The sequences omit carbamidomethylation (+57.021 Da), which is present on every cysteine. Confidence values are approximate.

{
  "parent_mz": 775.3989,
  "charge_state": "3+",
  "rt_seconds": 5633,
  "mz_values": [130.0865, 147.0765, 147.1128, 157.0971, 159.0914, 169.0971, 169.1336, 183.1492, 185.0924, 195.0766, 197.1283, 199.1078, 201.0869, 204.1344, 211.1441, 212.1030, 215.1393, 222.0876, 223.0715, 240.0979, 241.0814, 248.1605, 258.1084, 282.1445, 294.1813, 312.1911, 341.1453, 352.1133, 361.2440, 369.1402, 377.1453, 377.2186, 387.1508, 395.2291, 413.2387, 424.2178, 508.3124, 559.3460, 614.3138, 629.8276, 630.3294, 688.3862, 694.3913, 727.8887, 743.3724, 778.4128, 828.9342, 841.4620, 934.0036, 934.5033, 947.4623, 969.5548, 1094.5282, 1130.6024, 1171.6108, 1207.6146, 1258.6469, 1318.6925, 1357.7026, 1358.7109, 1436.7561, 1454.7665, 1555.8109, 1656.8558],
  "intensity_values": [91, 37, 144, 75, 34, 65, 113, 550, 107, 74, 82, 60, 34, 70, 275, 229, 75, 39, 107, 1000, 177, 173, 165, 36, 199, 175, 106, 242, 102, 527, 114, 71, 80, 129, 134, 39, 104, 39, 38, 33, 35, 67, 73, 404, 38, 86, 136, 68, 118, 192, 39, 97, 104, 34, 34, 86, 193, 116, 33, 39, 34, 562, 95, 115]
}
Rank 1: EQEAPITTPVSSDKFWFLTK
Estimated confidence: 99%
Calculated monoisotopic mass: 2323.1736 Da; Error: +0.5 ppm; Share of listed intensity explained: 77%; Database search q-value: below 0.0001; Source protein: Electron transfer flavoprotein-ubiquinone oxidoreductase (KK1_013838, A0A151SUH5); Protein's organism: Cajanus cajan; Precursor neutral mass: 2323.175 Da; Residues the ladder does not order: E1-Q2, P5-I6, S12-D13
Interpreted peaks: 130.0865 y1-NH3; 147.1128 y1; 159.0914 imm(W); 169.0971 AP internal; 169.1336 PV-CO internal; 183.1492 PI-CO internal; 197.1283 PV internal; 199.1078 TP internal; 201.0869 EA internal; 211.1441 PI internal; 215.1393 IT internal; 240.0979 b2-H2O; 241.0814 b2-NH3; 248.1605 y2; 258.1084 b2; 294.1813 PIT-H2O internal; 312.1911 PIT internal; 361.2440 y3; 369.1402 b3-H2O; 387.1508 b3; 413.2387 PITT internal; 508.3124 y4; 614.3138 PVSSDK internal; 629.8276 y10²⁺; 630.3294 y10²⁺ isotope; 694.3913 y5; 727.8887 y12²⁺; 778.4128 y13²⁺; 828.9342 y14²⁺; 841.4620 y6; 934.0036 y16²⁺; 934.5033 y16²⁺ isotope; 969.5548 y7; 1171.6108 y9; 1258.6469 y10; 1357.7026 y11; 1358.7109 y11 isotope; 1436.7561 y12-H2O; 1454.7665 y12; 1555.8109 y13; 1656.8558 y14

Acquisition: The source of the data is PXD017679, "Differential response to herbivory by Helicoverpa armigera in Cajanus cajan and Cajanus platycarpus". Sample: Cajanus cajan. Experimental condition: material: leaf. Protein digestion was performed with trypsin. What were the spectra measured on? Q Exactive HF.